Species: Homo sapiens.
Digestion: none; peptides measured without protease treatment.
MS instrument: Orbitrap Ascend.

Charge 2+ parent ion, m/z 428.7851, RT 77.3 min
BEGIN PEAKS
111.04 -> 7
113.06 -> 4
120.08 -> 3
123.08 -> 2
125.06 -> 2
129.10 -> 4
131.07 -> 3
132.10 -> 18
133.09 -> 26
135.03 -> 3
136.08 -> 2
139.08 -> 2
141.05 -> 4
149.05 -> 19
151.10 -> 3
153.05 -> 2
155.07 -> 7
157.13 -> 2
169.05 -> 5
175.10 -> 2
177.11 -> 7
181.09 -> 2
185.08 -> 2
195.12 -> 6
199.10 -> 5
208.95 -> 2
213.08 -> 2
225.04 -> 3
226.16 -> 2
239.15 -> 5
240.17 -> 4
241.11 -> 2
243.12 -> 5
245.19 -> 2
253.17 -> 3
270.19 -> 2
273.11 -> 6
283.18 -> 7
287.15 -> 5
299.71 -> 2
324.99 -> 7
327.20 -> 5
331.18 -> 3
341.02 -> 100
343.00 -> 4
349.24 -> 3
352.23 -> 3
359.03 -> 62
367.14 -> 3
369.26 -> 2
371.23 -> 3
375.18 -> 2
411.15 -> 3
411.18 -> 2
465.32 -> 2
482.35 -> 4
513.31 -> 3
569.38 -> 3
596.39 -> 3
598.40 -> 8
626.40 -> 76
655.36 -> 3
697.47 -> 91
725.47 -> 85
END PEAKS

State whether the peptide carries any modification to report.
No, nothing to report.

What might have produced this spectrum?
1. LRVISGVL (99%)

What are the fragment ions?
132.10  y1+
270.19  b2+
369.26  b3+
482.35  b4+
569.38  b5+
626.40  b6+
725.47  b7+
253.17  b2-NH3+
352.23  b3-NH3+
465.32  b4-NH3+
598.40  a6+
697.47  a7+

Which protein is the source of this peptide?
Myosin-9 (MYH9, P35579), residues 340 to 347.

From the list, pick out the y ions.
y1.

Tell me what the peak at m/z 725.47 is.
That peak, m/z 725.47, is b7+: the first 7 residues (LRVISGV), charge 1+.

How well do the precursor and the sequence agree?
Using the theoretical m/z of 428.7844, one obtains an error of +1.7 ppm.